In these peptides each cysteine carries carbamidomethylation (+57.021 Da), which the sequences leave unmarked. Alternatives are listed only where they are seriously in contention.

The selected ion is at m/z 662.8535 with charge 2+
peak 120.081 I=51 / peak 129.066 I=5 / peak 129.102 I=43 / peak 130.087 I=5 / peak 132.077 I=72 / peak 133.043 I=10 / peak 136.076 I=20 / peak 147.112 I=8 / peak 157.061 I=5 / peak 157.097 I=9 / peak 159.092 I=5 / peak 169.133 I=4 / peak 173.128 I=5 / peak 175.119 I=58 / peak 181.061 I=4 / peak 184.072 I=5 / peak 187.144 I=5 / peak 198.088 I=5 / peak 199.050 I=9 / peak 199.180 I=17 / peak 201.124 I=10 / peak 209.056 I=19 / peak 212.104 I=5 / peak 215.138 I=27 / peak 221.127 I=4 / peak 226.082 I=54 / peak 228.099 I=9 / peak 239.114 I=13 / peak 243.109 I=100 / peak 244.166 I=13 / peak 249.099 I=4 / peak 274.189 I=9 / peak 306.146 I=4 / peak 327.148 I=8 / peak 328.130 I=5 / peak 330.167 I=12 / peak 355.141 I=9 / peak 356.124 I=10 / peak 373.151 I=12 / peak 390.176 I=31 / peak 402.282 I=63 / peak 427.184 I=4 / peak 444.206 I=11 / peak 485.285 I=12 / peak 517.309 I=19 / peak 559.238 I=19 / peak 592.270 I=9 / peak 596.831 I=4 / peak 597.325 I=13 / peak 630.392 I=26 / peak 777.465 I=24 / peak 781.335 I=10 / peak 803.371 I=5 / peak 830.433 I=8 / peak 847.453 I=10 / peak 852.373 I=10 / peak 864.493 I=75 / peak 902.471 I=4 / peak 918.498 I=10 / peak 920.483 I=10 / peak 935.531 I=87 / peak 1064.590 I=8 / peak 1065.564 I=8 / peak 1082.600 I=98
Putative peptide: NQFASFIDKVR
Match confidence: 0.99
PTMs: none
Chemical formula: C60H93N17O17
Calculated mass: 1323.6935 Da
Precursor error: -0.8 ppm
Matched intensity: 60%
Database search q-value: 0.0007
Organism: Homo sapiens
Peptide ends: one end was not made by the enzyme
Identified fragments: 120.081 [immonium F], 175.119 [y1], 226.082 [b2-NH3], 243.109 [b2], 274.189 [y2], 306.146 [int(FAS)], 373.151 [b3-NH3], 390.176 [b3], 402.282 [y3], 517.309 [y4], 596.831 [y10-H2O^2+], 597.325 [y10-NH3^2+], 630.392 [y5], 777.465 [y6], 864.493 [y7], 918.498 [y8-NH3], 935.531 [y8], 1064.590 [y9-H2O], 1065.564 [y9-NH3], 1082.600 [y9]

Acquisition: Sample organism: Arabidopsis thaliana. Recorded for this sample: material: seedlings; time: 10 days growth; medium: liquid half-strength Murashige and Skoog with 1% sucrose; extract: microsomal fraction, anti-GFP immunoprecipitation. Digested with trypsin. Mass spectrometer: Q Exactive HF. Fragmentation method: HCD.